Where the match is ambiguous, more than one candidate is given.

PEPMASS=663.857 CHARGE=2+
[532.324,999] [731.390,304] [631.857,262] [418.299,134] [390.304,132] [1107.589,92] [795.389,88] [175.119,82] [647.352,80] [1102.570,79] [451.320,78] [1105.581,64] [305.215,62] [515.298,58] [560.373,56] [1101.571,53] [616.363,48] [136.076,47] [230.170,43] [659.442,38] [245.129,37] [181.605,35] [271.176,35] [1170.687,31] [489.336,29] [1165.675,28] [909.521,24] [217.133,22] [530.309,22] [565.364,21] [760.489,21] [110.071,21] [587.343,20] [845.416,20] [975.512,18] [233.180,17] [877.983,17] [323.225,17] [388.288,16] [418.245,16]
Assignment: [TMTpro]-IM[Oxidation]DDPFIR, secure
Modified residues: a TMTpro tag on the N-terminus and oxidation on M2
Chemical formula: C53[13C]7H96N12[15N]2O17S
Backbone bonds with an ion: 4 of 7
Protein's organism: Mus musculus
Residues whose order the peaks leave open: M2-D3, P5-I7
Peak identities:
y1 175.12
int. PF-CO 217.13
int. PF 245.13
y2-NH3 271.18
tag ion 305.22
a1 390.30
y3-NH3 418.25
b1 418.30
y4-NH3 515.30
y4 532.32
b3-CH4SO 616.36
precursor-CH4SO^2+ 631.86
y5 647.35
b4-CH4SO 731.39
b4 795.39
y7-CH4SO 845.42
b6-CH4SO 975.51

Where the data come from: This one is from Mus musculus. Sample details: multiplex: pooled TMTpro-16plex channels of mixed experimental conditions. Enzyme: trypsin. Acquisition: HCD on Orbitrap Eclipse.